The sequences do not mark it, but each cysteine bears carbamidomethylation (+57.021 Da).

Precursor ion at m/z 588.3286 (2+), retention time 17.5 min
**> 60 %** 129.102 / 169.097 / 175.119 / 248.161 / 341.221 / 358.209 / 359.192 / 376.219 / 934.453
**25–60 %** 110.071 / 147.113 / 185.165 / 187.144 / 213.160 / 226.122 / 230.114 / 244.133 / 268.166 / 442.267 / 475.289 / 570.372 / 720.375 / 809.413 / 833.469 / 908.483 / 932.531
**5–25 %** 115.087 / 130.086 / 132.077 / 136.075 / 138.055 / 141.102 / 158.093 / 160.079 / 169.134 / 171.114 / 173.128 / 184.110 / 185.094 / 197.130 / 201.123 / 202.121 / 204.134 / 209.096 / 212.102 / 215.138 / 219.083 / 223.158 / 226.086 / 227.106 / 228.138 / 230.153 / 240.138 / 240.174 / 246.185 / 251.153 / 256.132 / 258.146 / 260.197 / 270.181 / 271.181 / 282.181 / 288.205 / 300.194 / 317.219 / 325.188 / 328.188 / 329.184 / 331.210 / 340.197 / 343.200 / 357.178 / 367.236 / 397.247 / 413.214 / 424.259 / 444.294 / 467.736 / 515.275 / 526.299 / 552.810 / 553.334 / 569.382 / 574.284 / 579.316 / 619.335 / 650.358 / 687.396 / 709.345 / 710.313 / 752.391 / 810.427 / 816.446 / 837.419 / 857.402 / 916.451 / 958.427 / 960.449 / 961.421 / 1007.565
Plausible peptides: {"DKVLTTEELK": "confident"}
Modifications: none; Theoretical neutral mass: 1174.6445 Da; Precursor mass error: -1.6 ppm; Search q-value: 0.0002; Neutral mass: 1174.643 Da; Order not fixed by the main ion series: D1-K2, T6-E8
Marked peaks:
129.102 y1-H2O
130.086 y1-NH3
147.113 y1
226.122 b2-H2O
227.106 b2-NH3
244.133 b2
260.197 y2
325.188 b3-H2O
343.200 b3
515.275 b9²⁺
579.316 precursor-H2O²⁺
619.335 y5
720.375 y6
816.446 y7-NH3
833.469 y7
916.451 b8
932.531 y8

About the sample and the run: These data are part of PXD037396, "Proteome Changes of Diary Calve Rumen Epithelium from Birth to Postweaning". Organism(s): Bos taurus. The sample: strain: Holstein; material: rumen epithelium. Enzyme used for proteolysis: trypsin. Data were collected with HCD fragmentation on Q Exactive HF.